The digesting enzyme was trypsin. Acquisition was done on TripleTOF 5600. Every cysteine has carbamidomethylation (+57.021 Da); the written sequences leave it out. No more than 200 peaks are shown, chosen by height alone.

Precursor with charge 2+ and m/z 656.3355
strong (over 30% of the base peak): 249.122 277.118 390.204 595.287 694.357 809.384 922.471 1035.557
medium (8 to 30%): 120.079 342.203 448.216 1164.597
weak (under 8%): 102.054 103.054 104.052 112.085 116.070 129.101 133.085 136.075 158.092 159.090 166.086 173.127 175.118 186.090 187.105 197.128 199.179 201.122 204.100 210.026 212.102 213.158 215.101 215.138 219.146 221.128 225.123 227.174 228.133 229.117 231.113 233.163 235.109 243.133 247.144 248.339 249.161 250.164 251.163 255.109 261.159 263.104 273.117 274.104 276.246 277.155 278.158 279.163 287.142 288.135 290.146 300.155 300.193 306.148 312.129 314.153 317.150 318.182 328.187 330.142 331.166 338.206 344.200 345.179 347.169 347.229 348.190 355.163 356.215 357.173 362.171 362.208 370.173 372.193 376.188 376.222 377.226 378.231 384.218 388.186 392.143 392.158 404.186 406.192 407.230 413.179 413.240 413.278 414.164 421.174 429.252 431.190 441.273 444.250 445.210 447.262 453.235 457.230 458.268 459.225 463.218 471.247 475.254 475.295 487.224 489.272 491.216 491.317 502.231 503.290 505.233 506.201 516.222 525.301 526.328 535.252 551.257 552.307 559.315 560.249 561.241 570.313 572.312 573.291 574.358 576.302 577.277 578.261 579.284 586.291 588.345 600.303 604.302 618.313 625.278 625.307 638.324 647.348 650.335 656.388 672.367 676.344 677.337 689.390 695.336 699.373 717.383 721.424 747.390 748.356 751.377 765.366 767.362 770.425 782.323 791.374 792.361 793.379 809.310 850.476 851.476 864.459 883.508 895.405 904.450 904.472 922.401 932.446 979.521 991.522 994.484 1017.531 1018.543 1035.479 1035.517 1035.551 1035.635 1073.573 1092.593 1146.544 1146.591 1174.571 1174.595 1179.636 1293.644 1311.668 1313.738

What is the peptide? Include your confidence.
{"FELLDVFTGDR": "almost certain, 99%"}

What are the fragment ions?
102.054,immonium E
120.079,immonium F
158.092,y(1)-17
175.118,y(1)
201.122,internal-LD-28
215.101,internal-DV
215.138,internal-EL-28
225.123,internal-EL-18
229.117,internal-LD
243.133,internal-EL
247.144,internal-VF
249.122,a(2)
273.117,y(2)-17
274.104,internal-TGD
277.118,b(2)
288.135,internal-FTG-18
290.146,y(2)
306.148,internal-FTG
328.187,internal-LDV
330.142,y(3)-17
342.203,internal-LLD
347.169,y(3)
348.190,internal-VFT
362.171,internal-DVF
362.208,a(3)
372.193,b(3)-18
390.204,b(3)
421.174,internal-FTGD
431.190,y(4)-17
441.273,internal-LLDV
448.216,y(4)
463.218,internal-DVFT
471.247,internal-ELLD
475.254,internal-LDVF
475.295,a(4)
503.290,b(4)
577.277,y(5)-18
578.261,y(5)-17
595.287,y(5)
600.303,b(5)-18
618.313,b(5)
676.344,y(6)-18
677.337,y(6)-17
689.390,a(6)
694.357,y(6)
699.373,b(6)-18
717.383,b(6)
791.374,y(7)-18
792.361,y(7)-17
809.384,y(7)
864.459,b(7)
904.450,y(8)-18
922.471,y(8)
1017.531,y(9)-18
1018.543,y(9)-17
1035.551,y(9)
1146.591,y(10)-18
1164.597,y(10)
1311.668,parent

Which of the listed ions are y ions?
y1, y2, y3, y4, y5, y6, y7, y8, y9 and y10.

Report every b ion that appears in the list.
b2, b3, b4, b5, b6 and b7.

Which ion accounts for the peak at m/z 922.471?
The signal at m/z 922.471 is annotated y(8): the last 8 residues (LDVFTGDR), charge 1+.

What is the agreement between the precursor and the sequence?
The expected m/z is 656.3326, making the error +4.4 ppm.